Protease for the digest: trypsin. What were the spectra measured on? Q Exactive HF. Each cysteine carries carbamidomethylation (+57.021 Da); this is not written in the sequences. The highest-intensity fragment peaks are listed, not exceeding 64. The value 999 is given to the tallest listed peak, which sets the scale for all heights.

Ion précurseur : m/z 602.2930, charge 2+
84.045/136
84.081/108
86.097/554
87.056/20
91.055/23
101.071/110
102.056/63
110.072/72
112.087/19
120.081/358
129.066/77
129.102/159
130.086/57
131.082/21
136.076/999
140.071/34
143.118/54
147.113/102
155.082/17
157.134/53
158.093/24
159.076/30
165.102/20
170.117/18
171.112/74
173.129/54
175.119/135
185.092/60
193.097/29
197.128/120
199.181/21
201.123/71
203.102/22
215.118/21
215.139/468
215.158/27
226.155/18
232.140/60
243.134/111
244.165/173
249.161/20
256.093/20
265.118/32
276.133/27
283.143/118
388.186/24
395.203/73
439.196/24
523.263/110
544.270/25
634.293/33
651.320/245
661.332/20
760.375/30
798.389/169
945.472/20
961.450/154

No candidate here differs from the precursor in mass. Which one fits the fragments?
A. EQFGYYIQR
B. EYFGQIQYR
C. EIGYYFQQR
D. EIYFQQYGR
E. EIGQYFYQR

The answer is D. Totals of matched b and y ions: 1 for A, 1 for B, 3 for C, 8 for D and 3 for E.

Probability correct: 99%
Ions assigned:
immonium E-H2O 84.045
immonium L/I 86.097
immonium Q 101.071
a1+ 102.056
immonium R-NH3 112.087
immonium F 120.081
immonium Y 136.076
y1-NH3+ 158.093
y1+ 175.119
a2+ 215.139
y2+ 232.140
b2+ 243.134
internal FQ 276.133
b3-H2O+ 388.186
y3+ 395.203
internal YFQ 439.196
y4+ 523.263
y5-NH3+ 634.293
y5+ 651.320
y6+ 798.389
y7+ 961.450